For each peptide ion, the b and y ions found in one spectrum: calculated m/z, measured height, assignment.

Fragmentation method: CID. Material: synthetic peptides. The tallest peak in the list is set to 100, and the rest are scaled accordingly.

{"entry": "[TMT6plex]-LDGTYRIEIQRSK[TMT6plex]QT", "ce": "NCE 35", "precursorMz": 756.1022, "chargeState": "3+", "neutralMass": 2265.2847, "mz_array": [343.254, 424.761, 458.281, 468.261, 488.790, 515.303, 524.803, 545.333, 589.324, 605.382, 609.854, 616.350, 645.866, 666.396, 692.414, 709.896, 744.446, 779.414, 787.946, 825.978, 831.462, 848.515, 876.502, 905.013, 935.515, 962.526, 976.574, 1010.091, 1048.599, 1089.658, 1177.641, 1331.784], "intensity_array": [4, 1, 38, 4, 1, 4, 1, 24, 12, 7, 2, 4, 2, 6, 15, 2, 80, 6, 4, 8, 5, 2, 2, 100, 2, 8, 4, 6, 8, 6, 7, 2], "ion": ["b1", "y5^2+", "b2", "b6^2+", "y6^2+", "b3", "b7^2+", "y7^2+", "b8^2+", "y3", "y8^2+", "b4", "b9^2+", "y9^2+", "y4", "b10^2+", "y10^2+", "b5", "b11^2+", "y11^2+", "b12^2+", "y5", "y12^2+", "y13^2+", "b6", "y14^2+", "y6", "b13^2+", "b7", "y7", "b8", "y9"]}

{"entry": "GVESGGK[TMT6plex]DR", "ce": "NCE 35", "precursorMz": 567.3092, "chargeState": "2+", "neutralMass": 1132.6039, "mz_array": [175.119, 286.140, 290.146, 352.716, 373.172, 381.227, 422.740, 424.743, 430.193, 480.253, 487.215, 489.264, 538.799, 704.425, 761.447, 844.473, 848.479, 959.500, 977.521], "intensity_array": [26, 2, 1, 4, 2, 14, 2, 100, 2, 13, 3, 18, 7, 3, 8, 6, 9, 95, 44], "ion": ["y1", "b3", "y2", "y4^2+", "b4", "y5^2+", "b7^2+", "y6^2+", "b5", "b8^2+", "b6", "y7^2+", "y8^2+", "y4", "y5", "b7", "y6", "b8", "y7"]}

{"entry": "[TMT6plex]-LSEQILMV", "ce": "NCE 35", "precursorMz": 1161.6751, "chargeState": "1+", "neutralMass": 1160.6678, "mz_array": [343.254, 430.286, 559.329, 687.387, 800.472, 913.556, 1044.596], "intensity_array": [1, 2, 13, 41, 62, 100, 81], "ion": ["b1", "b2", "b3", "b4", "b5", "b6", "b7"]}

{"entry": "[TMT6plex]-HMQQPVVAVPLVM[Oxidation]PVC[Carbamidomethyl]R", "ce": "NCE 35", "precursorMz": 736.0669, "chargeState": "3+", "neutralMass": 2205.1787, "mz_array": [367.229, 377.697, 426.223, 475.758, 494.259, 525.292, 531.271, 543.794, 560.810, 610.345, 626.328, 658.871, 678.306, 715.413, 754.387, 764.947, 777.375, 790.936, 838.465, 890.459, 936.526, 950.508, 987.511, 1016.541, 1086.580, 1120.614, 1157.617, 1219.682, 1256.685], "intensity_array": [2, 4, 2, 17, 35, 33, 9, 3, 98, 62, 2, 2, 7, 20, 6, 6, 5, 1, 14, 2, 1, 2, 100, 6, 3, 2, 3, 11, 1], "ion": ["b1", "b4^2+", "b5^2+", "b6^2+", "y8^2+", "b7^2+", "y4", "y9^2+", "b8^2+", "b9^2+", "b3", "b10^2+", "y5", "b11^2+", "b4", "b12^2+", "y6", "y14^2+", "b13^2+", "y7", "b15^2+", "b6", "y8", "b16^2+", "y9", "b8", "y10", "b9", "y11"]}

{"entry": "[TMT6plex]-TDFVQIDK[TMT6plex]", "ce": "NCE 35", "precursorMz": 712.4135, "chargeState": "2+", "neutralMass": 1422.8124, "mz_array": [331.218, 376.276, 446.245, 489.795, 491.303, 547.308, 593.313, 604.387, 692.382, 732.445, 820.440, 831.514, 933.524, 978.582, 1048.551, 1093.609], "intensity_array": [12, 95, 94, 9, 28, 8, 31, 29, 42, 28, 46, 22, 23, 83, 100, 20], "ion": ["b1", "y1", "b2", "y6^2+", "y2", "y7^2+", "b3", "y3", "b4", "y4", "b5", "y5", "b6", "y6", "b7", "y7"]}

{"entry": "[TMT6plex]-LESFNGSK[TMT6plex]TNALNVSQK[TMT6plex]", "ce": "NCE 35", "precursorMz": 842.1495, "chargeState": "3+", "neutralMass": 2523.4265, "mz_array": [343.254, 376.276, 472.297, 504.334, 559.329, 591.366, 602.348, 661.379, 690.435, 706.397, 711.903, 768.925, 780.977, 804.478, 820.440, 824.493, 853.004, 860.985, 877.462, 910.026, 917.562, 918.007, 964.494, 967.541, 983.560, 988.599, 1011.057, 1027.076, 1075.086, 1091.597, 1102.642, 1203.689, 1321.752, 1422.799], "intensity_array": [9, 21, 19, 12, 10, 57, 5, 24, 26, 16, 19, 53, 16, 100, 93, 29, 16, 28, 3, 19, 57, 45, 3, 24, 7, 16, 19, 48, 7, 21, 12, 10, 2, 2], "ion": ["b1", "y1", "b2", "y2", "b3", "y3", "y9^2+", "b8^2+", "y4", "b4", "b9^2+", "b10^2+", "y10^2+", "y5", "b5", "y11^2+", "y12^2+", "b12^2+", "b6", "y13^2+", "y6", "b13^2+", "b7", "b14^2+", "y14^2+", "y7", "b15^2+", "y15^2+", "b16^2+", "y16^2+", "y8", "y9", "b8", "b9"]}

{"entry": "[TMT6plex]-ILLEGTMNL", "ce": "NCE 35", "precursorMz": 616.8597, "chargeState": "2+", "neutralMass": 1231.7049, "mz_array": [246.145, 343.254, 377.185, 456.338, 478.233, 535.254, 569.422, 664.297, 698.465, 755.486, 777.381, 856.534, 890.465, 987.575, 1101.618], "intensity_array": [39, 6, 17, 17, 6, 22, 39, 22, 50, 11, 11, 83, 6, 100, 11], "ion": ["y2", "b1", "y3", "b2", "y4", "y5", "b3", "y6", "b4", "b5", "y7", "b6", "y8", "b7", "b8"]}

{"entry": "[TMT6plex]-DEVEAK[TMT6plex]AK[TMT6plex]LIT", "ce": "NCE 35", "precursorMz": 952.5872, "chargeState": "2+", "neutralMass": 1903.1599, "mz_array": [345.197, 474.240, 565.827, 573.308, 601.345, 601.915, 666.437, 702.351, 703.492, 715.971, 773.388, 774.529, 779.974, 836.516, 893.058, 1130.646, 1131.786, 1201.683, 1202.824, 1331.866, 1430.935, 1558.941, 1559.977], "intensity_array": [6, 6, 2, 5, 1, 6, 2, 11, 7, 5, 4, 7, 71, 77, 100, 8, 7, 5, 9, 4, 3, 1, 3], "ion": ["b1", "b2", "b6^2+", "b3", "b7^2+", "y7^2+", "y8^2+", "b4", "y4", "y9^2+", "b5", "y5", "b8^2+", "b9^2+", "b10^2+", "b6", "y6", "b7", "y7", "y8", "y9", "b8", "y10"]}

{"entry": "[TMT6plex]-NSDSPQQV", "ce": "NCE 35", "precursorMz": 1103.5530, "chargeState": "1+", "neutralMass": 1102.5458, "mz_array": [344.213, 374.203, 431.245, 471.256, 546.272, 558.288, 633.304, 730.357, 858.415, 986.474], "intensity_array": [4, 1, 5, 2, 100, 2, 41, 2, 27, 65], "ion": ["b1", "y3", "b2", "y4", "b3", "y5", "b4", "b5", "b6", "b7"]}

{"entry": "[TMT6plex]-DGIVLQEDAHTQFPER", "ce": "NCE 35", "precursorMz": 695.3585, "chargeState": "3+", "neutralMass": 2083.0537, "mz_array": [304.162, 345.197, 389.198, 401.214, 402.219, 457.728, 493.246, 515.303, 548.283, 550.760, 614.371, 615.281, 654.343, 676.341, 679.310, 704.867, 727.455, 735.852, 768.896, 777.389, 785.386, 842.431, 855.514, 870.439, 890.957, 914.448, 955.478, 984.556, 985.485, 1099.583, 1100.512, 1170.620, 1229.555, 1357.613, 1470.697], "intensity_array": [1, 8, 1, 41, 10, 18, 36, 28, 52, 40, 100, 20, 45, 75, 16, 30, 44, 9, 40, 100, 5, 66, 26, 9, 4, 45, 44, 25, 25, 80, 45, 62, 15, 4, 1], "ion": ["y2", "b1", "y6^2+", "y3", "b2", "y7^2+", "y8^2+", "b3", "y4", "y9^2+", "b4", "y10^2+", "b10^2+", "y5", "y11^2+", "b11^2+", "b5", "y12^2+", "b12^2+", "y6", "y13^2+", "b13^2+", "b6", "y15^2+", "b14^2+", "y7", "b15^2+", "b7", "y8", "b8", "y9", "b9", "y10", "y11", "y12"]}